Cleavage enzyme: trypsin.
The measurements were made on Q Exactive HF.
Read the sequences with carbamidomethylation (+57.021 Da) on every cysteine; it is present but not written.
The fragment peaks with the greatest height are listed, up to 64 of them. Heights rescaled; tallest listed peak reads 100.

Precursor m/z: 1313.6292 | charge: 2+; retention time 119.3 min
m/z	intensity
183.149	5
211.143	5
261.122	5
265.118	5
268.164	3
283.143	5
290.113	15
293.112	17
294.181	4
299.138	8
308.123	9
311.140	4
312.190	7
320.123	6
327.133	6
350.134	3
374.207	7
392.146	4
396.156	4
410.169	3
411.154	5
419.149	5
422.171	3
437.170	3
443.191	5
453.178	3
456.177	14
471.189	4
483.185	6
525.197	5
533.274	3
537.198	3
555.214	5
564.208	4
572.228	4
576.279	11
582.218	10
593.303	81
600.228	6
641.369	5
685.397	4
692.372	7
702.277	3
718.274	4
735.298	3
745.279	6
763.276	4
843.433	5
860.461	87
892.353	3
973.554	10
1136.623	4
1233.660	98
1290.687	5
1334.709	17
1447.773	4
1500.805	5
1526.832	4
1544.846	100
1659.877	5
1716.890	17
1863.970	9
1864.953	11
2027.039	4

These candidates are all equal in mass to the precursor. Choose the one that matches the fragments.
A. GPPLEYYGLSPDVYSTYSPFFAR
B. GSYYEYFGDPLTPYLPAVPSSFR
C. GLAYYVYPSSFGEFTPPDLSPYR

Choice B, GSYYEYFGDPLTPYLPAVPSSFR.

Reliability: 99%
Peak identities:
593.303 → y5
692.372 → y6
860.461 → y8
973.554 → y9
1136.623 → y10
1233.660 → y11
1334.709 → y12
1447.773 → y13
1544.846 → y14
1659.877 → y15
1716.890 → y16
1863.970 → y17
2027.039 → y18
308.123 → b3
471.189 → b4
600.228 → b5
576.279 → y5-NH3
843.433 → y8-NH3
1526.832 → y14-H2O
290.113 → b3-H2O
453.178 → b4-H2O
582.218 → b5-H2O
745.279 → b6-H2O
892.353 → b7-H2O
443.191 → a4
183.149 → PL-CO internal
211.143 → PL internal
261.122 → PY internal
265.118 → YE-CO internal
268.164 → PAV internal
283.143 → YF-CO internal
293.112 → YE internal
294.181 → PLT-H2O internal
299.138 → YY-CO internal
311.140 → YF internal
312.190 → PLT internal
320.123 → FGD internal
327.133 → YY internal
374.207 → PYL internal
456.177 → YYE internal
483.185 → YFGD internal
641.369 → PYLPAV internal